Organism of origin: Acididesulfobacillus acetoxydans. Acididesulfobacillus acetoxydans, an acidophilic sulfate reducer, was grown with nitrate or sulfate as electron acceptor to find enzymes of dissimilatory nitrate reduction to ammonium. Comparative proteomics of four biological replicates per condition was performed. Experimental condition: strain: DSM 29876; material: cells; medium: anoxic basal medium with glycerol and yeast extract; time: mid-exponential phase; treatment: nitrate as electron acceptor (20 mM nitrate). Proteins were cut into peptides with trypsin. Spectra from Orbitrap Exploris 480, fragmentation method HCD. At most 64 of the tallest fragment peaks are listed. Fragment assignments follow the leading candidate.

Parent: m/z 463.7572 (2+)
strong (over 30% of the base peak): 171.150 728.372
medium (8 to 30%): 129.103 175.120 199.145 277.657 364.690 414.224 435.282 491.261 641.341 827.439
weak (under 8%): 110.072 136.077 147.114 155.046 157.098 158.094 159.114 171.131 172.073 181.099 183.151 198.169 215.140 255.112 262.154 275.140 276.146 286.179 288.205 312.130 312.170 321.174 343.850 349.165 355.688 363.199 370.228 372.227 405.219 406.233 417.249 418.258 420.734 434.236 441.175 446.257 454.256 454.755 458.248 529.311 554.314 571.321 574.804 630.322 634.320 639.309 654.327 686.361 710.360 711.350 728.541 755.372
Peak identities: 110.072 [H immonium], 158.094 [y(1)-NH3], 171.150 [a(2)], 175.120 [y(1)], 199.145 [b(2)], 277.657 [y(4)^2], 286.179 [b(3)], 288.205 [y(2)], 312.130 [internal SSH], 312.170 [y(5)-H2O^2], 321.174 [y(5)^2], 355.688 [y(6)-H2O^2], 364.690 [y(6)^2], 405.219 [y(7)-H2O^2], 414.224 [y(7)^2], 417.249 [y(3)], 441.175 [internal SSHE], 454.755 [prec-H2O^2], 639.309 [b(6)], 641.341 [y(5)], 710.360 [y(6)-H2O], 711.350 [y(6)-NH3], 728.372 [y(6)], 827.439 [y(7)]
What it could be: {"VVSSHELR": "very high, 99%"}
Mods: none
Precursor mass error: +1.9 ppm
Explained intensity: 67%
Cleavages seen: 7 of 7
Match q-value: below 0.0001
From protein: Glycosyl transferase, family 1 (DEACI_0193, A0A8S0XUM2)
Taxon: Acididesulfobacillus acetoxydans
Measured neutral mass: 925.500 Da